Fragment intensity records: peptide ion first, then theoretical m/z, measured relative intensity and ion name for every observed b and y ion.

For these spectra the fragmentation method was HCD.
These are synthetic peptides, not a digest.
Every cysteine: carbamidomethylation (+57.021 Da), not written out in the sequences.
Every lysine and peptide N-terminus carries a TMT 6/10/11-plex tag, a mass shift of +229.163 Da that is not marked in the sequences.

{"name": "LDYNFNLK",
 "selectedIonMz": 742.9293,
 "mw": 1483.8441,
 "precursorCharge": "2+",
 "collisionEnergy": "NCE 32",
 "msms": [[343.254, 42, "b1"], [376.276, 56, "y1"], [458.281, 100, "b2"], [489.360, 21, "y2"], [603.403, 21, "y3"], [621.345, 12, "b3"], [750.471, 14, "y4"], [864.514, 13, "y5"], [882.456, 9, "b5"], [996.499, 9, "b6"], [1027.577, 20, "y6"], [1109.583, 7, "b7"], [1142.604, 8, "y7"]]}

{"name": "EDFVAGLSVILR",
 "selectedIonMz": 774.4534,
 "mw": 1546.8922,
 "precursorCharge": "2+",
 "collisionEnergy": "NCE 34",
 "msms": [[175.119, 61, "y1"], [288.203, 7, "y2"], [359.213, 35, "b1"], [401.287, 4, "y3"], [474.240, 100, "b2"], [500.355, 3, "y4"], [587.388, 8, "y5"], [621.308, 25, "b3"], [720.377, 34, "b4"], [757.493, 18, "y7"], [791.414, 24, "b5"], [828.530, 31, "y8"], [848.435, 22, "b6"], [927.599, 17, "y9"], [961.519, 10, "b7"], [1048.551, 13, "b8"], [1074.667, 44, "y10"], [1147.620, 10, "b9"], [1189.694, 17, "y11"], [1260.704, 12, "b10"], [1373.788, 6, "b11"]]}

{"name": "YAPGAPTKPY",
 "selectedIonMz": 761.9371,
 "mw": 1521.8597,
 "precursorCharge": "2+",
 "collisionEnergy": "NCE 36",
 "msms": [[279.134, 10, "y2"], [393.234, 100, "b1"], [464.271, 88, "b2"], [530.305, 1, "y8++"], [561.323, 3, "b3"], [618.345, 21, "b4"], [622.874, 34, "b8++"], [636.392, 13, "y3"], [689.382, 40, "b5"], [737.440, 10, "y4"], [786.435, 1, "b6"], [834.492, 63, "y5"], [887.482, 6, "b7"], [905.529, 11, "y6"], [962.551, 8, "y7"], [1059.604, 52, "y8"], [1130.641, 13, "y9"]]}

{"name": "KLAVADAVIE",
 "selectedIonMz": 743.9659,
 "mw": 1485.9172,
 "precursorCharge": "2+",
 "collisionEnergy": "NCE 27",
 "msms": [[148.060, 1, "y1"], [261.145, 8, "y2"], [471.331, 3, "b5++"], [528.845, 26, "b6++"], [564.363, 47, "b7++"], [613.897, 100, "b8++"], [670.439, 43, "b9++"], [870.618, 1, "b4"], [941.655, 1, "b5"], [1056.682, 2, "b6"], [1127.719, 4, "b7"], [1226.787, 5, "b8"]]}

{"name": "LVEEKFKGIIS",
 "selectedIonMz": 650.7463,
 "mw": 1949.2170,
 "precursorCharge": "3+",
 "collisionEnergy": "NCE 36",
 "msms": [[343.254, 100, "b1"], [442.323, 50, "b2"], [529.337, 25, "b5++"], [571.365, 50, "b3"], [625.915, 75, "y7++"], [690.437, 50, "y8++"], [700.408, 25, "b4"], [746.497, 25, "y5"], [754.958, 50, "y9++"], [804.492, 100, "y10++"]]}